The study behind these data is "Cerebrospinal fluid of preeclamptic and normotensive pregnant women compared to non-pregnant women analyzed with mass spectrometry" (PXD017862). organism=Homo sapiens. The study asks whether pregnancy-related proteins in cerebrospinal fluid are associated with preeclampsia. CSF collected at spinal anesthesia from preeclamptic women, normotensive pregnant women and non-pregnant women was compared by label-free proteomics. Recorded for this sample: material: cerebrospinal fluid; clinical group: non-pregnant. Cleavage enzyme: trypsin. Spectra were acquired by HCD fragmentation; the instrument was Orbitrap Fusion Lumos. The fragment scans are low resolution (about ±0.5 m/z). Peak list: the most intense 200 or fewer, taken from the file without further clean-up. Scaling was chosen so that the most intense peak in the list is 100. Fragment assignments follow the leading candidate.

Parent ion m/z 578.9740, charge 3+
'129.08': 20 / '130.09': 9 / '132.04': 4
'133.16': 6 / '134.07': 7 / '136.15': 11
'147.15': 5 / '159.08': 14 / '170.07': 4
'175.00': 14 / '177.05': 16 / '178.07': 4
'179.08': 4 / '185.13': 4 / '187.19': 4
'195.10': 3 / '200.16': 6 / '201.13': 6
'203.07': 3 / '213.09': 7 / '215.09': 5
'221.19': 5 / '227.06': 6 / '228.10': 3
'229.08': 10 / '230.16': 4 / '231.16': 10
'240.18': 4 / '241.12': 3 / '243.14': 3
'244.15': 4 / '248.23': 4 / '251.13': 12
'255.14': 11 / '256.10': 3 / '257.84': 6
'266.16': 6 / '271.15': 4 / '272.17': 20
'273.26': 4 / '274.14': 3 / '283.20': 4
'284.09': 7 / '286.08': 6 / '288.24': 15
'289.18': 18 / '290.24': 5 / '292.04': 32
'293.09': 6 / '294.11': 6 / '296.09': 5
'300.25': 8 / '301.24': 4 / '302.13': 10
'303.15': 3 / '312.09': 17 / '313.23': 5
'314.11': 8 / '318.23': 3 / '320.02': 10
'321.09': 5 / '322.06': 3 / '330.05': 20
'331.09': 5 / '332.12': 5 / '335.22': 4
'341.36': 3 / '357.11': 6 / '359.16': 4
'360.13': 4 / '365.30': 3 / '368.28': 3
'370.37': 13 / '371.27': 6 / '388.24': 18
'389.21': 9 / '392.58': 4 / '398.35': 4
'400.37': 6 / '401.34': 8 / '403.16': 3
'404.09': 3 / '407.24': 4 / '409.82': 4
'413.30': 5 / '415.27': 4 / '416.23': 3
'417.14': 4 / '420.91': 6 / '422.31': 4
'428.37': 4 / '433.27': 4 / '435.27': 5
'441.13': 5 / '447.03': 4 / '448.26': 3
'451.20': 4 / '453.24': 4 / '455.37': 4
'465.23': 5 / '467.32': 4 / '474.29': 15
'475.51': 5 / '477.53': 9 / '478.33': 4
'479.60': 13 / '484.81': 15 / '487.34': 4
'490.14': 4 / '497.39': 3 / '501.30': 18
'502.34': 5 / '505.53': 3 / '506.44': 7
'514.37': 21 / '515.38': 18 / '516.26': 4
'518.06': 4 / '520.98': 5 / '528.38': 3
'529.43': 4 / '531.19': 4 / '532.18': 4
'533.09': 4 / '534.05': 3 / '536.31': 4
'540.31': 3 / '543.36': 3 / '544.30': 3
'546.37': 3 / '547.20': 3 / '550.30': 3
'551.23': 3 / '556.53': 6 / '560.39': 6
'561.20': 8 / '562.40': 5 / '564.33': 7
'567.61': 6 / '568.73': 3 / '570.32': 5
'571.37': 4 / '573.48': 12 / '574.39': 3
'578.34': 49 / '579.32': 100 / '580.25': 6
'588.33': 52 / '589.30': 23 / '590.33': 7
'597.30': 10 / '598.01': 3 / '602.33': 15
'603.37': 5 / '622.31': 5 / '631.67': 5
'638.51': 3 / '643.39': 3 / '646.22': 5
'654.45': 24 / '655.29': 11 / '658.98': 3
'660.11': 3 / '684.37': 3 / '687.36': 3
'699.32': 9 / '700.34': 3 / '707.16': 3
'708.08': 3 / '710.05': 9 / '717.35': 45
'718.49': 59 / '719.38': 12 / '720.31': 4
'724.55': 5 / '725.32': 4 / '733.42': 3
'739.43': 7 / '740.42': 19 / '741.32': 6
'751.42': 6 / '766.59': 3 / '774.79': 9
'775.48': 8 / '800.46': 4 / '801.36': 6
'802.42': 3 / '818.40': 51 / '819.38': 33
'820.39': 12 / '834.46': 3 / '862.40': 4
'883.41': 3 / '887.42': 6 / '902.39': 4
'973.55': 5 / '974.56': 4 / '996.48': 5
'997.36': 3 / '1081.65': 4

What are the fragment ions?
718.49 → y12^2
654.45 → y11^2
272.17 → a2
474.29 → y4
602.33 → y5
288.24 → y2
159.08 → W immonium
175.00 → y1
136.15 → Y immonium
597.30 → y10^2
300.25 → b2 or b5^2
739.43 → y6
567.61 → b9^2
603.37 → y5 isotope
724.55 → b12^2
996.48 → b8
631.67 → b10^2
973.55 → y8
428.37 → b3
974.56 → y8 isotope
997.36 → b8 isotope

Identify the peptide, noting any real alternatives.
{"WLKNGYAYHKGELR": 0.99}

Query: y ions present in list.
y1, y2, y4, y5, y6, y8, y10, y11 and y12.